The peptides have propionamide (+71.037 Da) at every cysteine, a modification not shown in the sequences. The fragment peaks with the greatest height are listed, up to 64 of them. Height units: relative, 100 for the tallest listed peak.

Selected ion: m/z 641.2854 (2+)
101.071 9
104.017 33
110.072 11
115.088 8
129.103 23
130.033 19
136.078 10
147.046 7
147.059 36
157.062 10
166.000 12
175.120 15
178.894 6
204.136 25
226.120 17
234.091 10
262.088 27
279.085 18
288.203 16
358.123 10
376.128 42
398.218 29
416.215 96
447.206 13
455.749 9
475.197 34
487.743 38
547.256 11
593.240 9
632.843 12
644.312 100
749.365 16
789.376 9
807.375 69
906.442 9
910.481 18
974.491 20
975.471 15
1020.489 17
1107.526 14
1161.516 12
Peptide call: CSNVYPMPDGK
Match confidence: confident, 99%
Mods: only the fixed ones | Monoisotopic mass: 1280.5529 Da | Mass error: +2.6 ppm | Bond coverage: 8 of 10 | Protein match: Aldehyde:ferredoxin oxidoreductase (SAMN02745219_01163, A0A1M6EA57) | Protein positions: 303-313 | Precursor neutral mass: 1280.556 Da | Stretches of unproven order: P8-D9, G10-K11
Interpreted peaks:
101.071 9 ?
104.017 33 ?
110.072 11 ?
115.088 8 ?
129.103 23 y(1)-H2O
130.033 19 ?
136.078 10 imm. Y
147.046 7 ?
147.059 36 a(1)
157.062 10 ?
166.000 12 ?
175.120 15 ?
178.894 6 ?
204.136 25 y(2)
226.120 17 ?
234.091 10 a(2)
262.088 27 b(2)
279.085 18 ?
288.203 16 ?
358.123 10 b(3)-H2O
376.128 42 b(3)
398.218 29 ?
416.215 96 y(4)
447.206 13 a(4)
455.749 9 ?
475.197 34 b(4)
487.743 38 ?
547.256 11 y(5)
593.240 9 ?
632.843 12 ?
644.312 100 y(6)
749.365 16 ?
789.376 9 y(7)-H2O
807.375 69 y(7)
906.442 9 y(8)
910.481 18 ?
974.491 20 ?
975.471 15 ?
1020.489 17 y(9)
1107.526 14 y(10)
1161.516 12 ?

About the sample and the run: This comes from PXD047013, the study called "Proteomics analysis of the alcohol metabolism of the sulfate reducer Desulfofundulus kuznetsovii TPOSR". Organism(s): Desulfofundulus sp. TPOSR. Sample details: strain: TPOSR (DSM 110707); genome: GCF_011393055.1; material: cells; treatment: lactate (20 mM) as electron donor; time: mid-exponential phase. The peptides result from digestion with trypsin. Instrument: Orbitrap Exploris 480; fragmentation: HCD.